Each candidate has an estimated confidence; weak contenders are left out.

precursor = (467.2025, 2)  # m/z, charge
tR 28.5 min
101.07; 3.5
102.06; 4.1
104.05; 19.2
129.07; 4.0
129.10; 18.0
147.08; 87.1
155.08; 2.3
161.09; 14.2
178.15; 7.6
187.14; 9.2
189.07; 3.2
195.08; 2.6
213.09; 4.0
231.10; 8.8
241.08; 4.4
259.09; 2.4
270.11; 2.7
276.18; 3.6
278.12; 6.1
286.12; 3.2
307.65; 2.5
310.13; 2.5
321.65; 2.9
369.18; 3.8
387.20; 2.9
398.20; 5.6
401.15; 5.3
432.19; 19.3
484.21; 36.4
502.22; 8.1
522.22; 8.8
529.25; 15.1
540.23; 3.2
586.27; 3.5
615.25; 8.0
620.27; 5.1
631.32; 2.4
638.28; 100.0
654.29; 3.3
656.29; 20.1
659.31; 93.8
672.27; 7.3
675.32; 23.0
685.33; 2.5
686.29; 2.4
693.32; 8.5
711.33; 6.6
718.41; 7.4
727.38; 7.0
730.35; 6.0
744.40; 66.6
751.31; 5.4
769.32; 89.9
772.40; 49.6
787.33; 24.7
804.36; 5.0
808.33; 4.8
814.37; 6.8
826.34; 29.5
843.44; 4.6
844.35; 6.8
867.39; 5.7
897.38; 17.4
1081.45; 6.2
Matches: {"EEKDPGMGA": "high, 99%"}
Modified residues: none
Calculated monoisotopic mass: 932.3909 Da
Error: -0.5 ppm
Backbone bonds with an ion: 6 of 8
Protein: 60 kDa heat shock protein, mitochondrial (HSPD1, P10809)
Residues: 552-560
Protein's organism: Homo sapiens
Neutral mass: 932.390 Da
Labelled peaks:
m/z 638.28: b6-H2O
m/z 769.32: b7-H2O
m/z 147.08: y2
m/z 484.21: b4-H2O
m/z 826.34: b8-H2O
m/z 787.33: b7
m/z 675.32: y7
m/z 656.29: b6
m/z 432.19: y5
m/z 104.05: immonium M
m/z 231.10: a2
m/z 502.22: b4
m/z 844.35: b8
m/z 278.12: y3
m/z 398.20: int(KDPG)
m/z 401.15: int(DPGM)
m/z 804.36: y8
m/z 241.08: b2-H2O
m/z 102.06: a1
m/z 213.09: int(DP)
m/z 129.07: y2-H2O
m/z 369.18: b3-H2O
m/z 286.12: int(PGM)
m/z 189.07: int(GM)
m/z 270.11: int(DPG)
m/z 259.09: b2
m/z 155.08: int(PG)

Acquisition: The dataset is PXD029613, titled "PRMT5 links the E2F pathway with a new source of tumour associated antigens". Sample: Homo sapiens. The peptides under study were measured in the absence of a protease digestion step. Instrument = Orbitrap Fusion Lumos.